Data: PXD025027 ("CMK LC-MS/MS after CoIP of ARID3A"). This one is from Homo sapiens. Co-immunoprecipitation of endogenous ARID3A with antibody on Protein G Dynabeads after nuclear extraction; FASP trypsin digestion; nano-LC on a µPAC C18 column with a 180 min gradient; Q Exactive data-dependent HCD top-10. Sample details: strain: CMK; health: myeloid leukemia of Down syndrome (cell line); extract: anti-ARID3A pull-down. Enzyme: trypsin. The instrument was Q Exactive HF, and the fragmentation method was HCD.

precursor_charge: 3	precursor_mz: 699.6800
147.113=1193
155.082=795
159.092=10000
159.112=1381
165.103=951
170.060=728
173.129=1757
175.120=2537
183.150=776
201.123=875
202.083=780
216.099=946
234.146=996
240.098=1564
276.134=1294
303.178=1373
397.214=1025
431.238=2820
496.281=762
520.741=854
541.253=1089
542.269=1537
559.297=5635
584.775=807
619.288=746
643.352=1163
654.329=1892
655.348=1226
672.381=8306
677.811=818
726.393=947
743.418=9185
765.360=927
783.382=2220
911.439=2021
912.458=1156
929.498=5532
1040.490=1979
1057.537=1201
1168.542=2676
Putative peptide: FQQHLEQEQWALQQQR 99%
Modifications: none
Formula: C92H137N29O28
Calculated mass: 2096.0188 Da
Intensity explained: 74%
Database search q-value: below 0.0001
Ion assignments: 159.092 W immonium; 175.120 y1; 276.134 b2; 303.178 y2; 431.238 y3; 520.741 b8++; 541.253 b4; 542.269 y4-NH3; 559.297 y4; 584.775 b9++; 655.348 y5-NH3; 672.381 y5; 677.811 b10++; 726.393 y6-NH3; 743.418 y6; 783.382 b6; 911.439 b7; 929.498 y7; 1040.490 b8; 1168.542 b9